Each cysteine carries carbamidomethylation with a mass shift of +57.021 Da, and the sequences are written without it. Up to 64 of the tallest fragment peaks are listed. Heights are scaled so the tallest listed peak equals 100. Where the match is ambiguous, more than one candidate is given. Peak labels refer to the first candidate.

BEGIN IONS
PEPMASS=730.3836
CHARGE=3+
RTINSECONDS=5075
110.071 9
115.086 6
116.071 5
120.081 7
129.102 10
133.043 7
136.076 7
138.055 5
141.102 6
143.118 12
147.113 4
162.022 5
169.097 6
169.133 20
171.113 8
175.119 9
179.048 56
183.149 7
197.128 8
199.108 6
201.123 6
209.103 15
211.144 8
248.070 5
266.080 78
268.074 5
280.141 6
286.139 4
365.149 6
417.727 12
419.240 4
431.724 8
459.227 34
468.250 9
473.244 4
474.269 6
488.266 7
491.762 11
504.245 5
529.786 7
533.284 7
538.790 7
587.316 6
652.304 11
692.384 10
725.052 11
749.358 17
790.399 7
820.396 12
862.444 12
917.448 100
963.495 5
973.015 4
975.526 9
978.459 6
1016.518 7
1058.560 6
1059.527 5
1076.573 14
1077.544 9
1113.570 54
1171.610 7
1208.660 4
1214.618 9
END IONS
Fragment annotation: 175.119 y_1 +R, 419.240 y_3 +PF, 533.284 y_4 +N, 820.396 y_7 +ASE, 917.448 y_8 +P, 459.227 y_8++, 1016.518 y_9 +V, 1113.570 y_10 +P, 1214.618 y_11 +T, 209.103 b_2 +AH, 280.141 b_3 +A, 652.304 b_6 +KED, 749.358 b_7 +P, 862.444 b_8 +L, 431.724 b_8++, 975.526 b_9 +L, 488.266 b_9++, 1076.573 b_10 +T, 538.790 b_10++, 587.316 b_11++ +P, 1058.560 b_10-H2O, 529.786 b_10-H2O++, 141.102 int(PA-CO), 169.097 int(PA), 169.133 int(PV-CO), 171.113 int(TP-CO), 183.149 int(PL-CO), 197.128 int(PV), 199.108 int(TP), 211.144 int(PL), 110.071 H immonium, 120.081 F immonium
Sequences that fit:
1) AHAKEDPLLTPVPASENPFR	firm, 99%
Modified residues: none
Formula: C98H153N27O30
Calculated mass: 2188.1277 Da
Mass error: +0.6 ppm
Backbone bonds with an ion: 13 of 19
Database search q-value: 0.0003
Protein: Guanine nucleotide-binding protein G(I)/G(S)/G(O) subunit gamma-2 (GNG2, P63212)
Protein positions: 43-62
Organism: Bos taurus
Neutral mass: 2188.129 Da

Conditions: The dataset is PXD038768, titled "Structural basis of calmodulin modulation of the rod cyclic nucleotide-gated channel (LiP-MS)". Source species: Bos taurus. The sample: material: rod outer segment membranes. Enzyme used for proteolysis: trypsin. Note that the data were acquired on Orbitrap Exploris 480 with HCD fragmentation.